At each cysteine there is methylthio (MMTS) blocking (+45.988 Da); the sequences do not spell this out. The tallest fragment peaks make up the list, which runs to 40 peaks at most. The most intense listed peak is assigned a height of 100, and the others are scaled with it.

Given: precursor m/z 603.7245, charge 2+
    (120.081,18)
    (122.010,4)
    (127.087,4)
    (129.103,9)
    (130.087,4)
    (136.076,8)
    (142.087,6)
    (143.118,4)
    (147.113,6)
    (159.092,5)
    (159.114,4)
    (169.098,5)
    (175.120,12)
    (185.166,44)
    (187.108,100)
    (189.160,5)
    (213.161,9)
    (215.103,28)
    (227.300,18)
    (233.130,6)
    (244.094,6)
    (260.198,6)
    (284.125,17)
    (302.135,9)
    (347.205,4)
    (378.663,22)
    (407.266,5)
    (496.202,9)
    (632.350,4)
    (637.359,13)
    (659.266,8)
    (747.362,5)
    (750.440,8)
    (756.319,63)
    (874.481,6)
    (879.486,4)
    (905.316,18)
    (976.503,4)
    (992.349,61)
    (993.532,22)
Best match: DVSCPYCTAR
Confidence: firm, 99%
Mods: only the fixed ones
Elemental formula: C47H75N13O16S4
Calculated mass: 1205.4338 Da
Explained intensity: 61%
Bonds covered: 7 of 9
What each peak is: 136.076 [Y immonium] | 175.120 [y1] | 187.108 [a2] | 215.103 [b2] | 284.125 [b3-H2O] | 302.135 [b3] | 347.205 [y3] | 378.663 [y6(2+)] | 496.202 [y4] | 659.266 [y5] | 756.319 [y6] | 905.316 [y7] | 992.349 [y8]

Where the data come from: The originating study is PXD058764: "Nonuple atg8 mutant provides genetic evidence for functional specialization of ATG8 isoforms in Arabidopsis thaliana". Origin (species): Arabidopsis thaliana. Sample conditions: strain: Col-0; material: seedlings, 7-day-old; extract: streptavidin pull-down of biotinylated proteins, on-bead trypsin digest. Protease for the digest: trypsin. Acquisition details: instrument Orbitrap Exploris 480, fragmentation HCD.